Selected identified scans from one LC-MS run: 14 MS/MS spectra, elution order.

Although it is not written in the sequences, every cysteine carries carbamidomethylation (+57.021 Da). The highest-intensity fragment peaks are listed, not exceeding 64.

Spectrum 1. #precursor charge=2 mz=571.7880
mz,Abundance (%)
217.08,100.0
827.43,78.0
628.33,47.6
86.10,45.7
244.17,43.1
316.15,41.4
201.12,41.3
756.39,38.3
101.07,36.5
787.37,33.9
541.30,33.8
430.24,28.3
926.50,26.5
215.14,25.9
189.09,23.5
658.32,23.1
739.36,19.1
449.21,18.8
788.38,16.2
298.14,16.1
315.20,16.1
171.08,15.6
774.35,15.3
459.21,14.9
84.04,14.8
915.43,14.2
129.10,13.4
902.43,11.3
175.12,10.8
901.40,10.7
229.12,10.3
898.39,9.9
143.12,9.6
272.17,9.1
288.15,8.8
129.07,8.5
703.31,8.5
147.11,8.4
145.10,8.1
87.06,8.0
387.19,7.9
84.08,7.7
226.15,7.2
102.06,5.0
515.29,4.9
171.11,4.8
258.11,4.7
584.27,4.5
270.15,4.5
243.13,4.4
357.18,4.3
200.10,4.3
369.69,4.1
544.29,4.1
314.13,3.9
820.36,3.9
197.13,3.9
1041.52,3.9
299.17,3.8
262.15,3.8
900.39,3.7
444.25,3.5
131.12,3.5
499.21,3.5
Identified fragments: 217.08: b2; 827.43: y8; 628.33: y6; 244.17: y2; 316.15: b3; 756.39: y7; 101.07: Q immonium; 541.30: y5; 926.50: y9; 189.09: a2; 739.36: y7-NH3; 298.14: b3-H2O; 315.20: y3; 84.04: E-H2O immonium; 129.10: y1-H2O; 143.12: internal-VA-CO; 288.15: a3; 147.11: y1; 387.19: b4; 84.08: K-NH3 immonium; 226.15: y2-H2O; 102.06: E immonium; 171.11: internal-VA; 584.27: b6-H2O; 200.10: internal-AQ; 369.69: y7-H2O^2; 314.13: internal-SPE; 1041.52: y10; 299.17: internal-VAQ; 262.15: y5-H2O^2
ID: TDVAQSPEAPK (0.99)
Error: -0.1 ppm
Bond coverage: 9 of 10
From protein: Ribosome-binding protein 1 (RRBP1, Q9P2E9)
Position in protein: 610-620
Organism: Homo sapiens

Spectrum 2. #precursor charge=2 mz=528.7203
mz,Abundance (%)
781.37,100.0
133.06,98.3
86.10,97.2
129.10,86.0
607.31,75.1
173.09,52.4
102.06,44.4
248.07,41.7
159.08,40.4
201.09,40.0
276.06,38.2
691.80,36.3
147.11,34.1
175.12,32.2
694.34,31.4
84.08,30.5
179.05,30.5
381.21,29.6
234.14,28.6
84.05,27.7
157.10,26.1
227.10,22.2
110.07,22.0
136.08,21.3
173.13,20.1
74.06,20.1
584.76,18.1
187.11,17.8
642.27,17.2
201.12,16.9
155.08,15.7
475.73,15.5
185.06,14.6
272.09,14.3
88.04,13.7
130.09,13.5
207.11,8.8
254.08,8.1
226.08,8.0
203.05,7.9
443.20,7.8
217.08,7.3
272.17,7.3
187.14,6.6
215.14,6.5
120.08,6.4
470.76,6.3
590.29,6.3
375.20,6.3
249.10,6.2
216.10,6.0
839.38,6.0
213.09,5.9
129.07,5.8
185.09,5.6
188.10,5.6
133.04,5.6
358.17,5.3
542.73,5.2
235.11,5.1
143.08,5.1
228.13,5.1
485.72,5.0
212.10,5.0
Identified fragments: 781.37: y7; 129.10: y1-H2O; 607.31: y5; 102.06: E immonium; 248.07: a2; 276.06: b2; 147.11: y1; 694.34: y6; 84.08: K-NH3 immonium; 381.21: y3; 234.14: y2; 84.05: E-H2O immonium; 88.04: a1; 130.09: y1-NH3; 120.08: F immonium; 590.29: y5-NH3; 133.04: C(cam) immonium
ID: N(+0.98)CSSPEFSK (0.99)
Error: +2.9 ppm
Bond coverage: 6 of 8
From protein: Copine-1 (CPNE1, Q99829)
Position in protein: 52-60
Organism: Homo sapiens

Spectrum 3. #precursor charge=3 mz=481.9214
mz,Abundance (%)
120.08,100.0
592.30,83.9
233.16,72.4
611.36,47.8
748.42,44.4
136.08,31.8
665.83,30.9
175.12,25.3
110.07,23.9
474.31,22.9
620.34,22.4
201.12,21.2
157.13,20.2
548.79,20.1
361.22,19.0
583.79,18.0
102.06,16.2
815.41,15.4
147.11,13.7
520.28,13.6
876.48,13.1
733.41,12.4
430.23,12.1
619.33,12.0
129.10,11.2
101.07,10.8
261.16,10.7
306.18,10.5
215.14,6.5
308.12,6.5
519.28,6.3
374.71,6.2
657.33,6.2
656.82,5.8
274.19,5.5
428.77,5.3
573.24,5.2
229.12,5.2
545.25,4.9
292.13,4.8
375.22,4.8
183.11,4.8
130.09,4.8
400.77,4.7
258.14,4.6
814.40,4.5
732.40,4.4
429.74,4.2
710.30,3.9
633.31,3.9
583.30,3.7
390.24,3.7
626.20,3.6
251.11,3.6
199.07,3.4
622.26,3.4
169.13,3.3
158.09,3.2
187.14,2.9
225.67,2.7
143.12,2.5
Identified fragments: 120.08: F immonium; 592.30: y10^2; 233.16: a2; 611.36: y5; 748.42: y6; 136.08: Y immonium; 665.83: y11^2; 175.12: y1; 110.07: H immonium; 474.31: y4; 201.12: internal-LS; 548.79: y9^2; 361.22: y3; 583.79: y10-NH3^2; 520.28: y8^2; 876.48: y7; 430.23: y7-NH3^2; 101.07: Q immonium; 261.16: b2; 306.18: y5^2; 308.12: internal-SGY; 374.71: y6^2; 657.33: y11-NH3^2; 656.82: y11-H2O^2; 274.19: y2; 292.13: internal-YQ; 183.11: internal-LS-H2O; 429.74: y7-H2O^2; 583.30: y10-H2O^2; 158.09: y1-NH3
ID: LFSGYQHHLSVR (0.99)
Error: +0.3 ppm
Bond coverage: 11 of 11
From protein: Ceroid-lipofuscinosis neuronal protein 6 (CLN6, Q9NWW5)
Position in protein: 138-149
Organism: Homo sapiens

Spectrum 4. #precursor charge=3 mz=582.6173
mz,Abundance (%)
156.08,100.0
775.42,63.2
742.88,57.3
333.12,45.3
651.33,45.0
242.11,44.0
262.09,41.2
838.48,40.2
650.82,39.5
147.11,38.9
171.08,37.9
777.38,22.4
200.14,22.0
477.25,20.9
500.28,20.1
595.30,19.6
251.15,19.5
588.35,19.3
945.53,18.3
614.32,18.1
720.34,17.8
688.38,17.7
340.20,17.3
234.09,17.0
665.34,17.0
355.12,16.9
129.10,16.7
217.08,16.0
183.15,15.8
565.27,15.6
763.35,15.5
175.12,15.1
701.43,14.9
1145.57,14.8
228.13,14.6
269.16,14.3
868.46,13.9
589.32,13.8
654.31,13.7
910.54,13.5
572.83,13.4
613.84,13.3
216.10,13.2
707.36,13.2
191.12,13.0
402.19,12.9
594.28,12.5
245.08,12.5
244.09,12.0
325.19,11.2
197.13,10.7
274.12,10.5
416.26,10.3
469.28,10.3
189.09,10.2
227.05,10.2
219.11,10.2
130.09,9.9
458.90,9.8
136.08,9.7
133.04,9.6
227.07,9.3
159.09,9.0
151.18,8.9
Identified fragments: 156.08: y1; 742.88: y12^2; 333.12: b3; 262.09: b2; 650.82: y10^2; 777.38: y6; 477.25: y4; 251.15: y2-H2O; 614.32: y5; 340.20: y3; 234.09: a2; 269.16: y2; 707.36: y11^2; 594.28: y9^2; 136.08: Y immonium; 133.04: C(cam) immonium
ID: TCAILCHIYHHALH (0.99)
Error: +0.6 ppm
Bond coverage: 10 of 13

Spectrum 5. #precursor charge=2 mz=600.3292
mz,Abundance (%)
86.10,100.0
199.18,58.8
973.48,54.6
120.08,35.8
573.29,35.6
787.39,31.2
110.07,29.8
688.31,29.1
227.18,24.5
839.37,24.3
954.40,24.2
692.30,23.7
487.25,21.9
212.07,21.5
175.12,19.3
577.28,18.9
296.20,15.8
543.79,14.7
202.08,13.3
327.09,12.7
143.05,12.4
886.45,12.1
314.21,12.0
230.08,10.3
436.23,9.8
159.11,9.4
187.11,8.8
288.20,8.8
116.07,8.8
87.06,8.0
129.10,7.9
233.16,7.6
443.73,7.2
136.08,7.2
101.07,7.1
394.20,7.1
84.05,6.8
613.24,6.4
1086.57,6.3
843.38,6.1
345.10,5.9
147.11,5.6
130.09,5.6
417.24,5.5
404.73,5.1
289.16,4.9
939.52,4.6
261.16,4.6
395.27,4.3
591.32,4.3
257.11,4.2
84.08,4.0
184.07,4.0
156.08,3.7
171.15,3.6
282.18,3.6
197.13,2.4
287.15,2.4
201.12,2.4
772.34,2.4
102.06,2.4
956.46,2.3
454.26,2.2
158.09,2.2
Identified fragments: 86.10: L/I immonium; 199.18: a2; 973.48: y8; 120.08: F immonium; 573.29: y4; 787.39: y6; 110.07: H immonium; 688.31: y5; 227.18: b2; 487.25: y8^2; 175.12: y1; 296.20: b3-H2O; 543.79: y9^2; 886.45: y7; 314.21: b3; 436.23: y3; 159.11: internal-SV-CO; 187.11: internal-SV; 87.06: N immonium; 443.73: y7^2; 394.20: y6^2; 1086.57: y9; 289.16: y2; 395.27: b4-H2O; 591.32: precursor-H2O^2; 201.12: internal-LS; 956.46: y8-NH3; 158.09: y1-NH3
ID: LLSVVDHFNR (0.99)
Error: -1.7 ppm
Bond coverage: 9 of 9
From protein: 26S proteasome non-ATPase regulatory subunit 7 (PSMD7, P51665)
Position in protein: 16-25
Organism: Homo sapiens

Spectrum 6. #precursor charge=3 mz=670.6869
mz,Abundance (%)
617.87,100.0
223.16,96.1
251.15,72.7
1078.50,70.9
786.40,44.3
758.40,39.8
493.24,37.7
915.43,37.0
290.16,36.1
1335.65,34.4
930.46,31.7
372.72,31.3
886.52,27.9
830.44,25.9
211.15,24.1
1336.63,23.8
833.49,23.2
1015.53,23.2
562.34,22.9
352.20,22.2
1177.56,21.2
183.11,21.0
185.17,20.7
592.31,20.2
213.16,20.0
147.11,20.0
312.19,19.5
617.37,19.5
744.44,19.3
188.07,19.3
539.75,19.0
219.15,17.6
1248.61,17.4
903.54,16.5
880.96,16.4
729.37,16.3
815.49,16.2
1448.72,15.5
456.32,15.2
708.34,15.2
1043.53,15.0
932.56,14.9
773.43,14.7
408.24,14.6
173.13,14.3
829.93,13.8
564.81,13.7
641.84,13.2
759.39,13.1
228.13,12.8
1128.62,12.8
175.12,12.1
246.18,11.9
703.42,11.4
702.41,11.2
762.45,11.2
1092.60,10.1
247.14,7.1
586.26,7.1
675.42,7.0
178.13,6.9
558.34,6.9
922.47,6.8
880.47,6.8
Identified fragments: 223.16: a2; 251.15: b2; 1078.50: y9; 786.40: y7; 493.24: y4; 915.43: y8; 1335.65: y12; 372.72: b7-H2O^2; 830.44: y15^2 isotope; 211.15: internal-PL; 833.49: b8; 562.34: b5; 352.20: b3; 1177.56: y10; 592.31: y5; 147.11: y1; 312.19: internal-ITP; 744.44: b7-H2O; 539.75: y9^2; 1248.61: y11; 729.37: y6; 815.49: b8-H2O; 1448.72: y13; 932.56: b9; 408.24: b8-H2O^2; 829.93: y15^2; 246.18: y2; 762.45: b7; 675.42: b6; 880.47: y16^2
ID: HITPLLSAVYEGHVSCVK (0.99)
Error: -0.8 ppm
Bond coverage: 14 of 17
From protein: Myotrophin (MTPN, P58546)
Position in protein: 68-85
Organism: Homo sapiens

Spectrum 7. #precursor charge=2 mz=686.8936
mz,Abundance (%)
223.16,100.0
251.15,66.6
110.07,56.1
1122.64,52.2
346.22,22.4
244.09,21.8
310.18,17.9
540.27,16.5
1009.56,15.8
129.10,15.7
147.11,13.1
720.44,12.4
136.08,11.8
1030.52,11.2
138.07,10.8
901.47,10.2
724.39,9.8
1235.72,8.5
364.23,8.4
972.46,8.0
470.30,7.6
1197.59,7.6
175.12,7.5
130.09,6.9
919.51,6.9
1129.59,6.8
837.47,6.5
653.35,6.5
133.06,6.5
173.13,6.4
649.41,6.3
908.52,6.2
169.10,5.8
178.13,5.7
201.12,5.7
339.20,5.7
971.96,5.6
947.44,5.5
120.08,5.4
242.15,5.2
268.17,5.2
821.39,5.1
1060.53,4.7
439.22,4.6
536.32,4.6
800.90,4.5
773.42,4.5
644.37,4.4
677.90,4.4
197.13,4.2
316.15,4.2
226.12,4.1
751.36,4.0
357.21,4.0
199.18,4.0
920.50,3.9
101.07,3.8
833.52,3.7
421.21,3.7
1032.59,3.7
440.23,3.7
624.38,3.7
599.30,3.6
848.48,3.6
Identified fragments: 223.16: a2; 251.15: b2; 110.07: H immonium; 1122.64: y10; 346.22: b3-H2O; 310.18: y2; 540.27: y4; 1009.56: y9; 129.10: y1-H2O; 147.11: y1; 720.44: b7; 136.08: Y immonium; 724.39: y6; 1235.72: y11; 364.23: b3; 130.09: y1-NH3; 837.47: y7; 653.35: y5; 649.41: b6; 908.52: y8; 439.22: y3; 536.32: b5; 677.90: precursor-H2O^2; 357.21: internal-TALA; 833.52: b8; 421.21: y3-H2O
ID: HILTALAITEYK (0.99)
Error: -2.6 ppm
Bond coverage: 11 of 11
From protein: Superkiller complex protein 3 (SKIC3, Q6PGP7)
Position in protein: 1089-1100
Organism: Homo sapiens

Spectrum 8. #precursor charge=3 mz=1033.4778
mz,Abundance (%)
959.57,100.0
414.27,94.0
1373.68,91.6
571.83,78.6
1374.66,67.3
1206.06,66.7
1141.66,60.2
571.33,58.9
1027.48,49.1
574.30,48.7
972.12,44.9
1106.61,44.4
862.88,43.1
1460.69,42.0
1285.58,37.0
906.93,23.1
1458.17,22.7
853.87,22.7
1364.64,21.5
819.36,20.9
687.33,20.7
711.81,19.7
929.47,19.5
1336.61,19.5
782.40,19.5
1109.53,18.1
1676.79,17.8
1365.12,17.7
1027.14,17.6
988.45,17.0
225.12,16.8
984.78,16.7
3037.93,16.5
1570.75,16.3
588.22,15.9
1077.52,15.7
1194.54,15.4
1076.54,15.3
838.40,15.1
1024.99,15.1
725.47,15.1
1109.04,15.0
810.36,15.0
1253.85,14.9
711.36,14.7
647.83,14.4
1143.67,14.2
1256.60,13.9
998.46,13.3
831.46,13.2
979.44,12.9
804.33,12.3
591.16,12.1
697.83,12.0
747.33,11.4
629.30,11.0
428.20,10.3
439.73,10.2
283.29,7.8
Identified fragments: 414.27: y4; 1373.68: y12; 1206.06: y22^2; 1027.48: precursor-NH3^3; 574.30: y5; 862.88: b16^2; 1460.69: y13; 1285.58: b12; 906.93: y16^2; 853.87: b16-H2O^2; 819.36: b15^2; 687.33: y12^2; 711.81: b13^2; 929.47: y8; 782.40: y7; 1027.14: precursor-H2O^3; 988.45: y17^2; 1570.75: y14-H2O; 588.22: b5; 1076.54: y9; 838.40: y15^2; 1109.04: y20^2; 810.36: b15-H2O^2; 711.36: y6; 979.44: y17-H2O^2; 428.20: b4
ID: SPWGCVGHGALYHSQSPEAFFAHCPGIK selected as M+1 (0.90)
Bond coverage: 15 of 27
From protein: 2-oxoisovalerate dehydrogenase subunit beta, mitochondrial (BCKDHB, P21953)
Position in protein: 184-211
Organism: Homo sapiens

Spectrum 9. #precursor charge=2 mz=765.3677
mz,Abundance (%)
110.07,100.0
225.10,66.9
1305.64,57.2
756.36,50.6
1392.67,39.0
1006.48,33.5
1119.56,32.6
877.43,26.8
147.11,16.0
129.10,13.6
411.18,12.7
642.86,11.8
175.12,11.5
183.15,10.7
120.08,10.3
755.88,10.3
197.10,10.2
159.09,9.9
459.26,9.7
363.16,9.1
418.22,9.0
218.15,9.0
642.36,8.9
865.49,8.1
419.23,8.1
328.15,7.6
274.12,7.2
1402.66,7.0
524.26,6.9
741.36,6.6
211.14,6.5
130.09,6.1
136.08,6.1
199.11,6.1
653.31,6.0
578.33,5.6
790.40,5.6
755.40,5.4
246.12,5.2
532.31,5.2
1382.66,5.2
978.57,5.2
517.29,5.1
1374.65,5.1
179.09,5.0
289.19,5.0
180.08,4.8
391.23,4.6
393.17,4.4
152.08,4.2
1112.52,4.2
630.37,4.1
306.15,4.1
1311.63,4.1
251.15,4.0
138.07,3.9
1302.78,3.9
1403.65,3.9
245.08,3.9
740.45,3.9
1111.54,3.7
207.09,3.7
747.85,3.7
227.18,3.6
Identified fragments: 110.07: H immonium; 225.10: b2; 1305.64: y10; 756.36: precursor-H2O^2; 1392.67: y11; 1006.48: y8; 1119.56: y9; 877.43: y7; 411.18: b3; 175.12: y1; 197.10: a2; 159.09: W immonium; 418.22: y3; 274.12: internal-SW; 524.26: b4; 653.31: b5; 790.40: y6; 246.12: internal-SW-CO; 517.29: y4; 1374.65: y11-H2O; 393.17: b3-H2O; 1112.52: b9; 630.37: y5; 207.09: b2-H2O
ID: HSWLESCIVGWR (0.99)
Error: -2.4 ppm
Bond coverage: 10 of 11
From protein: Mannose-1-phosphate guanylyltransferase catalytic subunit beta (GMPPB, Q9Y5P6)
Position in protein: 300-311
Organism: Homo sapiens

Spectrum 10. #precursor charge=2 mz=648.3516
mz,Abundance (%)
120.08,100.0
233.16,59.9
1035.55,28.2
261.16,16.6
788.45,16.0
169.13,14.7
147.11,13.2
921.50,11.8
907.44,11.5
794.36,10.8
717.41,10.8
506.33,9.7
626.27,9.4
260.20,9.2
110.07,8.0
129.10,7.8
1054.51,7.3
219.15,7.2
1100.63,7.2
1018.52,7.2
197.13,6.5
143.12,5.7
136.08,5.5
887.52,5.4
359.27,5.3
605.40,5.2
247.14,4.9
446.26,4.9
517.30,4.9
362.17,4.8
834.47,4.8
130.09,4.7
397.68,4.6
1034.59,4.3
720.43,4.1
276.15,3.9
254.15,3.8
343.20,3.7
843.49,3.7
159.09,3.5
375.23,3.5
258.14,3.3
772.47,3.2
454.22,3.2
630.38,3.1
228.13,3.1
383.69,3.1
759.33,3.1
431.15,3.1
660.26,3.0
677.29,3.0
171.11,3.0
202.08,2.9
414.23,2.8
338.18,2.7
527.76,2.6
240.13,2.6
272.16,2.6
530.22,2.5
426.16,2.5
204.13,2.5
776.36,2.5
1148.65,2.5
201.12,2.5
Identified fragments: 120.08: F immonium; 233.16: a2; 1035.55: y9; 261.16: b2; 147.11: y1; 921.50: y8; 506.33: y4; 260.20: y2; 129.10: y1-H2O; 219.15: internal-VF-CO; 1018.52: y9-NH3; 359.27: y3; 605.40: y5; 247.14: internal-VF; 834.47: y7; 130.09: y1-NH3; 720.43: y6; 228.13: internal-LN; 431.15: internal-NSND; 202.08: internal-NS
ID: FLNSNDVFVLK (0.99)
Error: -2.7 ppm
Bond coverage: 9 of 10
From protein: Villin-1 (VIL1, P09327)
Position in protein: 539-549
Organism: Homo sapiens

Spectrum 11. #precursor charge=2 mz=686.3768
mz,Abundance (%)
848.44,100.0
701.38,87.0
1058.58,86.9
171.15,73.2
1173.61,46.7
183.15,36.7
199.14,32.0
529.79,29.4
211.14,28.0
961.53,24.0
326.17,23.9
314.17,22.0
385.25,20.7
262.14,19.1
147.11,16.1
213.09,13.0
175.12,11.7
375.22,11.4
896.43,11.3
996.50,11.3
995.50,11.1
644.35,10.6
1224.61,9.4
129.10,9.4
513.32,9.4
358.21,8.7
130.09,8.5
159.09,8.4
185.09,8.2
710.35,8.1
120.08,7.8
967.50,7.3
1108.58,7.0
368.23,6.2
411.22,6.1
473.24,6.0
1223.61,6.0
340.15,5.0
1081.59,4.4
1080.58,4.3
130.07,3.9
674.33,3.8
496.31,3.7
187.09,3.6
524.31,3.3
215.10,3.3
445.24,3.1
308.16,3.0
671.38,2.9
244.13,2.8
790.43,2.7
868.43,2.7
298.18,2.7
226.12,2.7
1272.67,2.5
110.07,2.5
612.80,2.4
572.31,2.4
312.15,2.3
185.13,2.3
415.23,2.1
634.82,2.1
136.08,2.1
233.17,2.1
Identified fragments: 848.44: y7; 701.38: y6; 1058.58: y9; 171.15: a2; 1173.61: y10; 183.15: internal-PL-CO; 199.14: b2; 529.79: y9^2; 211.14: internal-PL; 961.53: y8; 326.17: internal-DPL; 314.17: b3; 385.25: y3; 213.09: internal-DP; 175.12: y1; 644.35: y5; 513.32: y4; 358.21: internal-PLF; 185.09: internal-DP-CO; 120.08: F immonium; 368.23: y3-NH3; 411.22: b4; 473.24: internal-DPLF; 674.33: internal-PLFGMQ; 496.31: a5; 524.31: b5; 215.10: internal-VD; 671.38: b6; 226.12: internal-QP; 1272.67: y11; 312.15: internal-VDP; 415.23: internal-PLFG
ID: VVDPLFGMQPIR (0.99)
Error: +0.7 ppm
Bond coverage: 10 of 11
From protein: Asparagine synthetase [glutamine-hydrolyzing] (ASNS, P08243)
Position in protein: 52-63
Organism: Homo sapiens

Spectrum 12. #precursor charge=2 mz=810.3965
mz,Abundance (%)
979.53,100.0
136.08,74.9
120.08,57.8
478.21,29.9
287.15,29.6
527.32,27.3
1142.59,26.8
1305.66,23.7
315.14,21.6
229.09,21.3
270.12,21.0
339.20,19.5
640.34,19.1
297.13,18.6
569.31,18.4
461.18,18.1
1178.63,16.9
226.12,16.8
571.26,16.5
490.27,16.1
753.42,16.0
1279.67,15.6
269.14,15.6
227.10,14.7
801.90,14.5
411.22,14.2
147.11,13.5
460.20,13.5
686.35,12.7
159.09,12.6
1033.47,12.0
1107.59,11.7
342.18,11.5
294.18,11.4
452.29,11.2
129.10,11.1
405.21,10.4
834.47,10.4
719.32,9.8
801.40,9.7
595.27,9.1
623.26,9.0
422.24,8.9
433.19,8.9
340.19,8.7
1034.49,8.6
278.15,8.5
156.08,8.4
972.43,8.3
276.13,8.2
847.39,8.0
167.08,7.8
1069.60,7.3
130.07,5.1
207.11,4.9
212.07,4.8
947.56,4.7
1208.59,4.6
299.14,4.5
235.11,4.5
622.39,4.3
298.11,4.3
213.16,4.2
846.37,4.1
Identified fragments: 979.53: y8; 136.08: Y immonium; 120.08: F immonium; 478.21: b3; 287.15: a2; 1142.59: y9; 1305.66: y10; 315.14: b2; 640.34: y5; 297.13: b2-H2O; 569.31: y4; 461.18: b3-NH3; 490.27: y8^2; 753.42: y6; 227.10: internal-PE; 801.90: precursor-H2O^2 isotope; 411.22: internal-PELA; 147.11: y1; 460.20: b3-H2O; 686.35: internal-PELAFQ; 159.09: W immonium; 1033.47: b8-H2O; 294.18: y2; 129.10: y1-H2O; 405.21: y3-NH3; 801.40: precursor-H2O^2; 623.26: b4-H2O; 422.24: y3; 340.19: internal-PEL; 276.13: internal-FQ; 298.11: b2-NH3
ID: QWYYPELAFQFK (0.99)
Error: -2.2 ppm
Bond coverage: 9 of 11
From protein: Protein XRP2 (RP2, O75695)
Position in protein: 149-160
Organism: Homo sapiens

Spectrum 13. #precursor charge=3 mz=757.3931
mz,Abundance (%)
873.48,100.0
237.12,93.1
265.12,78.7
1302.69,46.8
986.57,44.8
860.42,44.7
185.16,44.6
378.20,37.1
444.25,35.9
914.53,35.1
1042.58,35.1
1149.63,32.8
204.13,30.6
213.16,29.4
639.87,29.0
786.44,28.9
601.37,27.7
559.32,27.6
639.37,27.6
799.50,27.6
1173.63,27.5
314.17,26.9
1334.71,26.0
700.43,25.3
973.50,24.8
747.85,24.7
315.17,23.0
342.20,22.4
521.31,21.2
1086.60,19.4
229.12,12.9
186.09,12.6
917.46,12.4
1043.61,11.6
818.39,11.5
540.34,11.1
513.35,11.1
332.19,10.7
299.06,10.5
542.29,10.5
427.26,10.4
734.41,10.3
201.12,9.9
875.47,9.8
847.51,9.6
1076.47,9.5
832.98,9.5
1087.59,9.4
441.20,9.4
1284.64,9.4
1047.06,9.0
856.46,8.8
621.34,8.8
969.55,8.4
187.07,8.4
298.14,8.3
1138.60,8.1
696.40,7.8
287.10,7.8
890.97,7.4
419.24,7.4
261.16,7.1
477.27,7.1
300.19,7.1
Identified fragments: 873.48: y8; 237.12: a2; 265.12: b2; 986.57: y9; 185.16: internal-IV-CO; 378.20: b3; 1149.63: y10; 204.13: y2; 213.16: internal-IV; 559.32: y5; 1334.71: y12; 315.17: y3-NH3; 342.20: internal-IVE; 229.12: internal-VE; 186.09: internal-GQ; 917.46: b8-H2O; 818.39: b7-H2O; 332.19: y3; 542.29: y5-NH3; 201.12: internal-TV; 856.46: y8-NH3; 477.27: b4
ID: TYIVEETVGQYLSNINLQGK selected as M+1 (0.90)
Bond coverage: 10 of 19
From protein: Protein odr-4 homolog (ODR4, Q5SWX8)
Position in protein: 4-23
Organism: Homo sapiens

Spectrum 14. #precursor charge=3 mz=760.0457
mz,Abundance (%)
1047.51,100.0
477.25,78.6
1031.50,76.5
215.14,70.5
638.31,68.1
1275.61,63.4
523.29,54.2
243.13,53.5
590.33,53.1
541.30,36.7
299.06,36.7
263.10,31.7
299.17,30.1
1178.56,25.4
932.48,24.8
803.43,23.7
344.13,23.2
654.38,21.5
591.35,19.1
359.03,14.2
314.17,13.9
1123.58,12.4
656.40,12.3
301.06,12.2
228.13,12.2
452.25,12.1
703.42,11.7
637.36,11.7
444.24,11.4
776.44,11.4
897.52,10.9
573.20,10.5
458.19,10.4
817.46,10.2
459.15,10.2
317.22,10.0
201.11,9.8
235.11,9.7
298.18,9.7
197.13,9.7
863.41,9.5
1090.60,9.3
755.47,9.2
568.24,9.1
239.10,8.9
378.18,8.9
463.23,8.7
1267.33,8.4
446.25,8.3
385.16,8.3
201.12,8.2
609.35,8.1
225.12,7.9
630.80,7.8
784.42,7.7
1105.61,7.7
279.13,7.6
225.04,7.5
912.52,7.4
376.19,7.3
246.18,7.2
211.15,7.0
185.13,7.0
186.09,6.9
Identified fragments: 1047.51: y9; 477.25: y4; 215.14: a2; 638.31: y11^2; 1275.61: y11; 523.29: b5-H2O; 243.13: b2; 590.33: y5; 541.30: b5; 299.17: internal-LNA; 1178.56: y10; 932.48: y8; 344.13: internal-PMD; 654.38: b6; 228.13: internal-LN; 452.25: b4-H2O; 703.42: y6; 637.36: b6-NH3; 573.20: internal-PMDDN; 458.19: internal-DDNL; 817.46: y7; 459.15: internal-PMDD; 317.22: y3; 235.11: internal-FS; 225.12: b2-H2O; 784.42: b7-NH3; 246.18: y2; 185.13: internal-AL; 186.09: internal-NA
ID: ELLNALFSNPMDDNLICAVK selected as M+1 (0.85)
Bond coverage: 13 of 19
From protein: Polyadenylate-binding protein-interacting protein 1 (PAIP1, Q9H074)
Position in protein: 302-321
Organism: Homo sapiens

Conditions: The sample was taken from Homo sapiens. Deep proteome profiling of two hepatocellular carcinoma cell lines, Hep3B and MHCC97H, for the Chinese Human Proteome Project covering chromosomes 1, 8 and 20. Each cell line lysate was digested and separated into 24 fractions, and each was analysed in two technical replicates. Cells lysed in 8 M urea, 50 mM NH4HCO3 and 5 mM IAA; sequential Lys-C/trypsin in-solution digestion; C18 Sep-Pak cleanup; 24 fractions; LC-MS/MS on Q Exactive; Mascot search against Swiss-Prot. Sample details: run type: fraction series; strain: Hep3B; material: cells; health: hepatocellular carcinoma; method: Q Exactive, data-dependent LC-MS/MS; fraction: fraction 15. Fragmentation mode: HCD.